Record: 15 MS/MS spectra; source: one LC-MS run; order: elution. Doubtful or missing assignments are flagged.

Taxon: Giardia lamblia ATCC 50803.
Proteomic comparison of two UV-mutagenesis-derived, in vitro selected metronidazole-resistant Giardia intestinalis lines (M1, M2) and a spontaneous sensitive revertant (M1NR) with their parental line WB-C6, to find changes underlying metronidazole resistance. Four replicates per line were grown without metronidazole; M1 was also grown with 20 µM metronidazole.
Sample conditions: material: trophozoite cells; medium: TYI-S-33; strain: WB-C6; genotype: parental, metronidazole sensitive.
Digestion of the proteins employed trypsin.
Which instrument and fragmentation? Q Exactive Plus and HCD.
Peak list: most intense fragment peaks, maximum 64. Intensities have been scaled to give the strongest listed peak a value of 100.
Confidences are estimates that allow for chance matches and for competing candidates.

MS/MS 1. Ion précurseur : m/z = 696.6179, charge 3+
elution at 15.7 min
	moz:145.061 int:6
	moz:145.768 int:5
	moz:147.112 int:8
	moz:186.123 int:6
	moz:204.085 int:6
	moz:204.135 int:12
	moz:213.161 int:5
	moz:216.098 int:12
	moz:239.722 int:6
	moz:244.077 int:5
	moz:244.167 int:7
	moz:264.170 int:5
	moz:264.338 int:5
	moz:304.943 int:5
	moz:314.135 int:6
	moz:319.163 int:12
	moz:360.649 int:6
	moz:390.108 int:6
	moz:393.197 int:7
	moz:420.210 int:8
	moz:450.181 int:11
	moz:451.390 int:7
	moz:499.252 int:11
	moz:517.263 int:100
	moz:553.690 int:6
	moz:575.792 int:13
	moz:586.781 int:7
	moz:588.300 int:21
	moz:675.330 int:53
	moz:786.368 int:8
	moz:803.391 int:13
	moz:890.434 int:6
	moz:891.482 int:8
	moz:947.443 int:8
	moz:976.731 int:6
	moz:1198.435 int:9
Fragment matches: -
Sequences that fit: no peptide assigned

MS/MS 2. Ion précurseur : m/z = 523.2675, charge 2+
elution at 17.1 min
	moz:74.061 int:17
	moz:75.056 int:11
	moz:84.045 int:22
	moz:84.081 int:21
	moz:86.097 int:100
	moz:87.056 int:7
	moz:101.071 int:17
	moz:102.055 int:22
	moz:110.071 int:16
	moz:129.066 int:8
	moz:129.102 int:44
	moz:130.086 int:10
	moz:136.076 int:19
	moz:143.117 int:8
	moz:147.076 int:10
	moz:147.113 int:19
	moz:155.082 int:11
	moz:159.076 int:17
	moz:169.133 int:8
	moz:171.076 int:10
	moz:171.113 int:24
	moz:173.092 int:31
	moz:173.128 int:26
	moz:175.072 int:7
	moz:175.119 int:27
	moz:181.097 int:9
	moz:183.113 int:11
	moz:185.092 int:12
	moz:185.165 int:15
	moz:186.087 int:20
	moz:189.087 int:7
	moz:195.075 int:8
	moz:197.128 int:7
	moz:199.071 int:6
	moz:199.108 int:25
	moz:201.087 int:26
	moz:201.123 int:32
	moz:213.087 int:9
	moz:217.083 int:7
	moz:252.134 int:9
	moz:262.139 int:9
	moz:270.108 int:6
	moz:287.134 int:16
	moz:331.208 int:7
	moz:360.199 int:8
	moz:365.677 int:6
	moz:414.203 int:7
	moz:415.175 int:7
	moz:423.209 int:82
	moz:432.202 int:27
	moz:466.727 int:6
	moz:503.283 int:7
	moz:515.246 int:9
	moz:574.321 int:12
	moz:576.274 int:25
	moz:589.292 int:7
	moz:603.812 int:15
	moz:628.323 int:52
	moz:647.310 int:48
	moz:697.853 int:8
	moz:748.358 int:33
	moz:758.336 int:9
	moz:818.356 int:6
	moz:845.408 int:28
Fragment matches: -
Sequences that fit: unknown

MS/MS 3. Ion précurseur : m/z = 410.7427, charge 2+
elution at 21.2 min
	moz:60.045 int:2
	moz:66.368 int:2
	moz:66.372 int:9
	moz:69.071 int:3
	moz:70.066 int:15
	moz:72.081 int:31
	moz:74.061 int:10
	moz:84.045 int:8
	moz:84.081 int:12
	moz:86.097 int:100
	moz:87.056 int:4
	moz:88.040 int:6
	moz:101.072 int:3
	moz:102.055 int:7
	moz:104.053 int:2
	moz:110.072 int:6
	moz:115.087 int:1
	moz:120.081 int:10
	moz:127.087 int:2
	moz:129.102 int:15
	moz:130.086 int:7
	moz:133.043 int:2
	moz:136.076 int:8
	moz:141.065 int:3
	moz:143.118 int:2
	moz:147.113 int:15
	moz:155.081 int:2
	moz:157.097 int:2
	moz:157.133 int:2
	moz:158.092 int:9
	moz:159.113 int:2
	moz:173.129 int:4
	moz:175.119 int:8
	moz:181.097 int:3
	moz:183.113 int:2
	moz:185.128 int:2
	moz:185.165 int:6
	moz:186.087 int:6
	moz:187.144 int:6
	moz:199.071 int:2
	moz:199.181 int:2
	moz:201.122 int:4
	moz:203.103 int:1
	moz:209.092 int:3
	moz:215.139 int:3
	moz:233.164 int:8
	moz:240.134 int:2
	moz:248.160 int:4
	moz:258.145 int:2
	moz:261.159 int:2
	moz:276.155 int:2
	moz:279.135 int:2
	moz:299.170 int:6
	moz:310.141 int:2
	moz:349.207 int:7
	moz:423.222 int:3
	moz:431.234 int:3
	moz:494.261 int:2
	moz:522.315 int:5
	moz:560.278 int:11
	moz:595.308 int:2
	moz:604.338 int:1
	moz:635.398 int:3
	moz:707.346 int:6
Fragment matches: -
Sequences that fit: not identified

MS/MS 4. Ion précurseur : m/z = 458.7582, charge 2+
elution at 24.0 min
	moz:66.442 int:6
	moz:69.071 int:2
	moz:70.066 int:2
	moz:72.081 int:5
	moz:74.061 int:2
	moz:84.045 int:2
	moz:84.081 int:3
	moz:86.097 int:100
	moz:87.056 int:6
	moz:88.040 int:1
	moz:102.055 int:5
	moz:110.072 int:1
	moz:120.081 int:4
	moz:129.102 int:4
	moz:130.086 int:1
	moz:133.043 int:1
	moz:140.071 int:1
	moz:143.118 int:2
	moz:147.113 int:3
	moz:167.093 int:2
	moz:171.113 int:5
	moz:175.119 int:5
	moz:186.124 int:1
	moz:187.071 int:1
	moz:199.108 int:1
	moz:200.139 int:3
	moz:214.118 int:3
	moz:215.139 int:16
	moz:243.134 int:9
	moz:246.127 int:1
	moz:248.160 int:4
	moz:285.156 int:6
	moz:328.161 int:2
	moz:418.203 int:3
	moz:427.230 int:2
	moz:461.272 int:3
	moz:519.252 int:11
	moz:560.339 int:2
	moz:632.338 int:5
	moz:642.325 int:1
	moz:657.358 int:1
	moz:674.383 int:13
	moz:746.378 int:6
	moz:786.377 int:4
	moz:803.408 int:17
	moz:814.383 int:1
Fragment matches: 147.113 -> y1, 248.160 -> y2, 461.272 -> y4, 560.339 -> y5, 674.383 -> y6, 243.134 -> b2, 129.102 -> y1-H2O, 130.086 -> y1-NH3, 657.358 -> y6-NH3, 215.139 -> a2, 186.124 -> internal-NV-CO, 214.118 -> internal-NV, 328.161 -> internal-NVN, 427.230 -> internal-NVNV, 72.081 -> imm V, 74.061 -> imm T, 84.045 -> imm E-H2O, 84.081 -> imm K-NH3, 86.097 -> imm L/I, 87.056 -> imm N, 102.055 -> imm E
Sequences that fit:
1) LENVNVTK	90%
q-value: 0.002 | Organism: Giardia intestinalis

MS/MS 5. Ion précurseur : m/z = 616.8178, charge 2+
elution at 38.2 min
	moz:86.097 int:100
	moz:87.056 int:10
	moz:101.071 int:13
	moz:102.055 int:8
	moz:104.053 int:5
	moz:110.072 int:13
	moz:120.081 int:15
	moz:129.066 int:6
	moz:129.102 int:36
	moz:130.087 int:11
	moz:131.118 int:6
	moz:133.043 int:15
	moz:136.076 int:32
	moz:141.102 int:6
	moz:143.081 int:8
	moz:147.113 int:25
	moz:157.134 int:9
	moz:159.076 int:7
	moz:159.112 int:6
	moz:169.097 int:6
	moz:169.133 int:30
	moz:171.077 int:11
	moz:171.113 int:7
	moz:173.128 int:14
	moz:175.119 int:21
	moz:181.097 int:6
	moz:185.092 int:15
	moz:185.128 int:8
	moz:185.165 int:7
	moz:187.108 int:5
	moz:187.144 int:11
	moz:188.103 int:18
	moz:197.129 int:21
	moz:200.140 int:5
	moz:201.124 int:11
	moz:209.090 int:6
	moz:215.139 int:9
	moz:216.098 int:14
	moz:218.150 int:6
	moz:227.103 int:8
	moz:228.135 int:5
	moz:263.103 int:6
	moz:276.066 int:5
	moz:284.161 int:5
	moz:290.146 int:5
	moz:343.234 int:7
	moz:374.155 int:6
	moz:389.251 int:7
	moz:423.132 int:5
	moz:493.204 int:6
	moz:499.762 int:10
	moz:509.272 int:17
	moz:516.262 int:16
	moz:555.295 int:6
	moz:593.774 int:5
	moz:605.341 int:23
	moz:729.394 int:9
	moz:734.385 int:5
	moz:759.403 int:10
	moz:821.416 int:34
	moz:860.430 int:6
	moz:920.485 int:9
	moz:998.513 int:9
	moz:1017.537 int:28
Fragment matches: 175.119 -> y1, 605.341 -> y5, 734.385 -> y6, 821.416 -> y7, 920.485 -> y8, 1017.537 -> y9, 509.272 -> y9++, 216.098 -> b2, 87.056 -> a1, 188.103 -> a2, 284.161 -> internal-PVS, 102.055 -> imm E, 136.076 -> imm Y
Sequences that fit:
1) NTPVSEPYVAR	95%
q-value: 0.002 | Organism: Giardia intestinalis

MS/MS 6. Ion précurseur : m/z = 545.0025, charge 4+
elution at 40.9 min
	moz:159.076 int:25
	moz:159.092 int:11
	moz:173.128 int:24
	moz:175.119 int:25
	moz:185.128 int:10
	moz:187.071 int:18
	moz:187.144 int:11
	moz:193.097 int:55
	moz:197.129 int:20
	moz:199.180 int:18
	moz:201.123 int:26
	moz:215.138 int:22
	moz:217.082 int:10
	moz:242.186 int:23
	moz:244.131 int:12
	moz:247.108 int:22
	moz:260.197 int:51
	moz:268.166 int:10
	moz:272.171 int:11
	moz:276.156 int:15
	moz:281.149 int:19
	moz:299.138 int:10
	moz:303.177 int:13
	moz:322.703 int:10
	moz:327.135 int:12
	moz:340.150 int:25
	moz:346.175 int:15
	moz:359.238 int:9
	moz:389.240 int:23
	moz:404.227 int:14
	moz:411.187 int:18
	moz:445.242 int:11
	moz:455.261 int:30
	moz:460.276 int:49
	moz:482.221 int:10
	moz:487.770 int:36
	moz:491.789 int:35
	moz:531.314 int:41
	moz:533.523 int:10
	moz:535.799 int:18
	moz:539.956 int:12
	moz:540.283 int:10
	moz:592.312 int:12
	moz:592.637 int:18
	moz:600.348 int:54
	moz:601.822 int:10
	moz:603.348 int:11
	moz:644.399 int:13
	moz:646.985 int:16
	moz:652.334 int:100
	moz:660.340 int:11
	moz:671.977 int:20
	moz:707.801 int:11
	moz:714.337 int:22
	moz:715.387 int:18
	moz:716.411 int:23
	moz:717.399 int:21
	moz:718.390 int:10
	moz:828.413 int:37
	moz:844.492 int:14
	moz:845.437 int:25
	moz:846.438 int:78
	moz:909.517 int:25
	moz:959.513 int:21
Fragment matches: 175.119 -> y1, 303.177 -> y2, 404.227 -> y3, 600.348 -> y5, 671.977 -> y18+++, 193.097 -> a2, 159.092 -> imm W
Sequences that fit:
1) YGEEGHASTWTDKDPVTQR	85%
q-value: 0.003 | Organism: Giardia intestinalis

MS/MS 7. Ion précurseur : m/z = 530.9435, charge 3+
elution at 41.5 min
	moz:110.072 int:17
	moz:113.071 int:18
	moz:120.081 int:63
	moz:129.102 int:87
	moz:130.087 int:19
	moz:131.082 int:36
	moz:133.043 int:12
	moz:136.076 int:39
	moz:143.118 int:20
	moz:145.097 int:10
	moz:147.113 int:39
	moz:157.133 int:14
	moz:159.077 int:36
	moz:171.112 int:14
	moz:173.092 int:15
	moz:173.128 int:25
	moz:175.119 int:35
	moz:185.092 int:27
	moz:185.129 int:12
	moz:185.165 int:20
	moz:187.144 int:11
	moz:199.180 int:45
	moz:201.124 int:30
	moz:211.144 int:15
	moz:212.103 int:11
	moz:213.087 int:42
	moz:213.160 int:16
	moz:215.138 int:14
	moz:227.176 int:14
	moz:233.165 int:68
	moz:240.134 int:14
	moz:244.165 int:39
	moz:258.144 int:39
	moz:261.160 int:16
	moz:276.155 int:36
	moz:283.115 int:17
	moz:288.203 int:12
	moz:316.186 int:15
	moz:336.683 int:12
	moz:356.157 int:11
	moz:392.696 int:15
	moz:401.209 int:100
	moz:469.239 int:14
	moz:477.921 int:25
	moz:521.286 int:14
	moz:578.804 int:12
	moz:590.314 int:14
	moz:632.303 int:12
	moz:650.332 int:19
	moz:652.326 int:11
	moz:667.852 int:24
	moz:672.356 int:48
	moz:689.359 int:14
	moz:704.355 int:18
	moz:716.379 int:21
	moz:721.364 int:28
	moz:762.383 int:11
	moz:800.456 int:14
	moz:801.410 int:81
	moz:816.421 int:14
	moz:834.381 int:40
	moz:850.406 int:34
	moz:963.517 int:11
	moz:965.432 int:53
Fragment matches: 175.119 -> y1, 632.303 -> y10++, 215.138 -> b2, 672.356 -> b6, 800.456 -> b7, 187.144 -> a2
Sequences that fit:
1) LTITENKNEIMER	70%

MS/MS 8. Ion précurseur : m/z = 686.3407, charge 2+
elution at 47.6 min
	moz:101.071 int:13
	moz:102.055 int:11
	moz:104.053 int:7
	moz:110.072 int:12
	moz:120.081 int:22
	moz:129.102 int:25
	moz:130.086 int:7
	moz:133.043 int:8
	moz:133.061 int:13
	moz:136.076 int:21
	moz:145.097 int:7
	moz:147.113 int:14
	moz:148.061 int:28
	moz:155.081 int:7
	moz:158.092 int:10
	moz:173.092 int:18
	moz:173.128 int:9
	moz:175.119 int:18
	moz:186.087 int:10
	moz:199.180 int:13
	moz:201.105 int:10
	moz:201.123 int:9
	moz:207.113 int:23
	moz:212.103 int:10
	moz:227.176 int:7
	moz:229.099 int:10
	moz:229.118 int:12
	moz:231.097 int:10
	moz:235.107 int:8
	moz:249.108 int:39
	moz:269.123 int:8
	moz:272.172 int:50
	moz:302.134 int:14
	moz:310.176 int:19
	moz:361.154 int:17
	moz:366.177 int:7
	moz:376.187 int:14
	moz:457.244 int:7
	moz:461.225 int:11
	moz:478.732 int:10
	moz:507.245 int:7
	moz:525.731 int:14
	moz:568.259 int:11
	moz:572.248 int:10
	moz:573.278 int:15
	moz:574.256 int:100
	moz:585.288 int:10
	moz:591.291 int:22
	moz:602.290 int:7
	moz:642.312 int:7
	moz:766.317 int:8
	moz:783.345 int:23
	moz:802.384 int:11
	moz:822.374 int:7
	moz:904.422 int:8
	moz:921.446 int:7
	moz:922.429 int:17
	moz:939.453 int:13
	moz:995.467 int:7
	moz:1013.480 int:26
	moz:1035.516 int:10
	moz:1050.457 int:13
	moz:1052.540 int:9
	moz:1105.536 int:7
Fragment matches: 148.061 -> y1, 249.108 -> y2, 939.453 -> b9, 1052.540 -> b10, 231.097 -> y2-H2O, 302.134 -> y3-H2O, 921.446 -> b9-H2O, 922.429 -> b9-NH3, 461.225 -> b9-H2O++, 1035.516 -> b10-NH3, 101.071 -> a1, 102.055 -> imm E, 110.072 -> imm H
Sequences that fit:
1) QSELSHGSLIATE	85%
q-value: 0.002 | Organism: Giardia intestinalis

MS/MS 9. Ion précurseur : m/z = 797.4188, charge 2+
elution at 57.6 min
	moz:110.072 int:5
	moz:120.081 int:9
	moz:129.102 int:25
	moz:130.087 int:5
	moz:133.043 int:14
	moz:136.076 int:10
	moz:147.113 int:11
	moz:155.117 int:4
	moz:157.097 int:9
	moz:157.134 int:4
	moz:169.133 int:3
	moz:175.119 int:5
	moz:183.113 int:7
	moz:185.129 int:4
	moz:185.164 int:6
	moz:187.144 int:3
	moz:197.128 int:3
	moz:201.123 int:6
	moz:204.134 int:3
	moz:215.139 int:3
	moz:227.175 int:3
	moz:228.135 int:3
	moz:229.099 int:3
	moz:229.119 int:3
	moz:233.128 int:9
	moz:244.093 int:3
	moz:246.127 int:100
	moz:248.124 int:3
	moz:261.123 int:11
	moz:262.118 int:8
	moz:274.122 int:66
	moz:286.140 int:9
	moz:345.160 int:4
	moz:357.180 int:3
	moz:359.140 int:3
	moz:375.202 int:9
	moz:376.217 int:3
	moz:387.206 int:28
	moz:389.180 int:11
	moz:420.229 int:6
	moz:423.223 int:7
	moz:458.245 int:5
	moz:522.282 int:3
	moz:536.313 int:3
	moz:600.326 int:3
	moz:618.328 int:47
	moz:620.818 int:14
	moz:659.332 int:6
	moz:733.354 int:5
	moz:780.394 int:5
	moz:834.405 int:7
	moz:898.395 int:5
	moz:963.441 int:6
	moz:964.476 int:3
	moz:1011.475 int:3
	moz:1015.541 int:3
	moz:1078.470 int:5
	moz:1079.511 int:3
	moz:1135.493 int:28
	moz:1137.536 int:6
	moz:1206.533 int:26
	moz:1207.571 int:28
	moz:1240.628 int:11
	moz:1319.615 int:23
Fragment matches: -
Sequences that fit: no reliable match

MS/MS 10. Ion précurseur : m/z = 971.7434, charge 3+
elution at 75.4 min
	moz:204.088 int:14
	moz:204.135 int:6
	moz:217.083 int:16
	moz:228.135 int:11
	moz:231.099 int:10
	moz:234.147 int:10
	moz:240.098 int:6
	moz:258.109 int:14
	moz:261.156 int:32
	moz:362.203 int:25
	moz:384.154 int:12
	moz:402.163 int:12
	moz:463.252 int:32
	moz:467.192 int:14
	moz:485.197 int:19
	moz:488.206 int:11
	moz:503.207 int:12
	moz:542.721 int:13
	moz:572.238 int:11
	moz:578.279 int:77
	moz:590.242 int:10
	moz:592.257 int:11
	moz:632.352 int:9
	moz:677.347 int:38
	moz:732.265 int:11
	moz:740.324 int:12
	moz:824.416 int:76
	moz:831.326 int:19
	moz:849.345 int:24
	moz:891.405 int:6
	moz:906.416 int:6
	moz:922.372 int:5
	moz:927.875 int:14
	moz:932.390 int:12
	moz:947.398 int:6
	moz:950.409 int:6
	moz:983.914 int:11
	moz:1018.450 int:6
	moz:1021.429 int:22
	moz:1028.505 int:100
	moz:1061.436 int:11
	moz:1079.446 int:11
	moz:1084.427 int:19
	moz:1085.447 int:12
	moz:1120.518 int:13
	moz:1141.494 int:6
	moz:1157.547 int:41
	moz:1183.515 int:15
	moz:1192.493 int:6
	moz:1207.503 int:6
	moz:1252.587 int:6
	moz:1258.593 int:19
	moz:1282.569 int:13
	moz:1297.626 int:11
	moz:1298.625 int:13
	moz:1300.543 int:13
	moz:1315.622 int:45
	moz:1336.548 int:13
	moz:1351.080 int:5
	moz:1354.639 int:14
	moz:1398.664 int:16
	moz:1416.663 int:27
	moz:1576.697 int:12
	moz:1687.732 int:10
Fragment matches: -
Sequences that fit: unassigned

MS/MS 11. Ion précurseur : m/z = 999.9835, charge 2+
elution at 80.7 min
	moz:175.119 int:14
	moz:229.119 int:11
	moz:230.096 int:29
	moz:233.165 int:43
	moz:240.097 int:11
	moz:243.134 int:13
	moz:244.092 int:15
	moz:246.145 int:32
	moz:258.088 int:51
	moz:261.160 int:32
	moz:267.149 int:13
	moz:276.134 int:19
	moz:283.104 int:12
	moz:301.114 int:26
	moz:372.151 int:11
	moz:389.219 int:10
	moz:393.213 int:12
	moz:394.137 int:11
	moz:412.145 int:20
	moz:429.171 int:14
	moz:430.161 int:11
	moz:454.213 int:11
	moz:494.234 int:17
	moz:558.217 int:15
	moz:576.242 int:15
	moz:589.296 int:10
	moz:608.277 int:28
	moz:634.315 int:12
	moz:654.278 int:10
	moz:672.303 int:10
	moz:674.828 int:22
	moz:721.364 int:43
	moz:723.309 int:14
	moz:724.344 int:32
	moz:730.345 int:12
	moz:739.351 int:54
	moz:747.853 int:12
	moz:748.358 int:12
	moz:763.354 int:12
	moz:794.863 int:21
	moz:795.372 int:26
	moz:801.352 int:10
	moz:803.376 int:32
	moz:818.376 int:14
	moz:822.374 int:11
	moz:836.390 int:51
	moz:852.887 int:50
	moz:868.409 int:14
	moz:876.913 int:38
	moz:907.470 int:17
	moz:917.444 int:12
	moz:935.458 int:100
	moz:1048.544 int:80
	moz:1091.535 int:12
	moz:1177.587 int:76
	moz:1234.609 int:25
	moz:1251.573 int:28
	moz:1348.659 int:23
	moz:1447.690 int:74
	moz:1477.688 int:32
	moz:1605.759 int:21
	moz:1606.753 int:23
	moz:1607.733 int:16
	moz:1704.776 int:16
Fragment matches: -
Sequences that fit: no reliable match

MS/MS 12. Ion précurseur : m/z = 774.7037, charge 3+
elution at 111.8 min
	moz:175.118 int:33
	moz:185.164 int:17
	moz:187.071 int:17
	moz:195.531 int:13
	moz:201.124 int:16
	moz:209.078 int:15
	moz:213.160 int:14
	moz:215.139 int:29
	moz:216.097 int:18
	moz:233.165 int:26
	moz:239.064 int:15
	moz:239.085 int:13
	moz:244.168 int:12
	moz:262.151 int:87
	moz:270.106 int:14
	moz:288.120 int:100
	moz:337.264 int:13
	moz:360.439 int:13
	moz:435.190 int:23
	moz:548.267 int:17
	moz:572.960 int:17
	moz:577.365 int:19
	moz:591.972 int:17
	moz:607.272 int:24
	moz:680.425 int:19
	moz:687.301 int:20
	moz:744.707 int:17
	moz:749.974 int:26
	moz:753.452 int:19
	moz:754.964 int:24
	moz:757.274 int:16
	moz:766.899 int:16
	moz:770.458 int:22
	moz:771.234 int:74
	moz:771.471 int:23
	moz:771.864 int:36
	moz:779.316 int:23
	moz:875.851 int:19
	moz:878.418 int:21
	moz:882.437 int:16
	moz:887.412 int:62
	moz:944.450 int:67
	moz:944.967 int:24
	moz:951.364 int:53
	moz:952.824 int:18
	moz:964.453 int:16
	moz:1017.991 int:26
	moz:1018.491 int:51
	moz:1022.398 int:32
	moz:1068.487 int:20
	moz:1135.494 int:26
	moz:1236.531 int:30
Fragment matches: -
Sequences that fit: unassigned

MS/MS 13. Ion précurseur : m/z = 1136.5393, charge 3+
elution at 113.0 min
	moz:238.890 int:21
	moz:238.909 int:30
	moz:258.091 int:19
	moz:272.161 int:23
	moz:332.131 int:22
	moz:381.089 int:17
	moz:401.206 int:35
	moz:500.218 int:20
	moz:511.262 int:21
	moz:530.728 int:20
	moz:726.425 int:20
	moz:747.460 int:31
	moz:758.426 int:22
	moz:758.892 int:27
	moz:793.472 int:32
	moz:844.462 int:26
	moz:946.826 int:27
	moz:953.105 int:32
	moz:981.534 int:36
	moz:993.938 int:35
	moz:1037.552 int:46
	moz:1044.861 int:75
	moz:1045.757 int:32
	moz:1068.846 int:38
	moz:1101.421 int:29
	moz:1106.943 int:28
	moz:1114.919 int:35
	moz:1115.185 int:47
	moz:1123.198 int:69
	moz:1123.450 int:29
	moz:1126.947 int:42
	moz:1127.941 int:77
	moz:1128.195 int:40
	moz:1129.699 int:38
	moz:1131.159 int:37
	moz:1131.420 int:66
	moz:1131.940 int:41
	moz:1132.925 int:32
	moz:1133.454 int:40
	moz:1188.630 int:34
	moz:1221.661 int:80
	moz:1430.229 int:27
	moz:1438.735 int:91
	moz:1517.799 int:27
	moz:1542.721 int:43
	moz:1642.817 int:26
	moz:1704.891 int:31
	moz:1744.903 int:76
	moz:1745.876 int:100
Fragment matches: -
Sequences that fit: no peptide assigned

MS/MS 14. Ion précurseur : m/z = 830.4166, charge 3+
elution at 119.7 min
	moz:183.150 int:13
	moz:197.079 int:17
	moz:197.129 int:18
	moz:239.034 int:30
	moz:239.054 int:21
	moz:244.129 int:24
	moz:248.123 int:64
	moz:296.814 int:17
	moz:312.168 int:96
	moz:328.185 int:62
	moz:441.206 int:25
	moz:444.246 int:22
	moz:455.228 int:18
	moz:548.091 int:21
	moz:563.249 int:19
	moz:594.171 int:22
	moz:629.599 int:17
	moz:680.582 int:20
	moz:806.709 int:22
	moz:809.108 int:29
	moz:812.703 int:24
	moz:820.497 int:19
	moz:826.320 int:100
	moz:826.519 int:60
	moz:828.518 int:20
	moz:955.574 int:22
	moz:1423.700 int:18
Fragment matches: -
Sequences that fit: no confident match

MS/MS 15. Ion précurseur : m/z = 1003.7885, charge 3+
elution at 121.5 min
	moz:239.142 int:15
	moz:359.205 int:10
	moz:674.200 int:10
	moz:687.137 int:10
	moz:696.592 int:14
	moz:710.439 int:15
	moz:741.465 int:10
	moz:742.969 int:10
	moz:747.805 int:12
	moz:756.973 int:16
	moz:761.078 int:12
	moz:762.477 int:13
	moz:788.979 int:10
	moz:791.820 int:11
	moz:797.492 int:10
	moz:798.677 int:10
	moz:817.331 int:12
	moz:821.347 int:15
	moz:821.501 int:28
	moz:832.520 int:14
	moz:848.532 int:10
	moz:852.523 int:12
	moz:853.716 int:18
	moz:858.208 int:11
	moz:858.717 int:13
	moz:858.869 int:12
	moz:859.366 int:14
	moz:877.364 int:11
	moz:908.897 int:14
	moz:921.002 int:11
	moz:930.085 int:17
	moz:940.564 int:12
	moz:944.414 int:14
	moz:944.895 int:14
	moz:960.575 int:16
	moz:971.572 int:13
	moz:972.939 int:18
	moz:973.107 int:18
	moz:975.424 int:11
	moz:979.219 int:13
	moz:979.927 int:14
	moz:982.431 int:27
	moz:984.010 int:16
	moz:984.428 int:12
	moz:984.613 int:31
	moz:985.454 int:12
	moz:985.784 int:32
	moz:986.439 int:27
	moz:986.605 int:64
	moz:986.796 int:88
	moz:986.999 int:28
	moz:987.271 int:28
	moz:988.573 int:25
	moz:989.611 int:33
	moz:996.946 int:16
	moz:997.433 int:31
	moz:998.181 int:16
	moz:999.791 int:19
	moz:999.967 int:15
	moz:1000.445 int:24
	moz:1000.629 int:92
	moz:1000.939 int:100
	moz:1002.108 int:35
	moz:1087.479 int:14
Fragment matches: -
Sequences that fit: no reliable match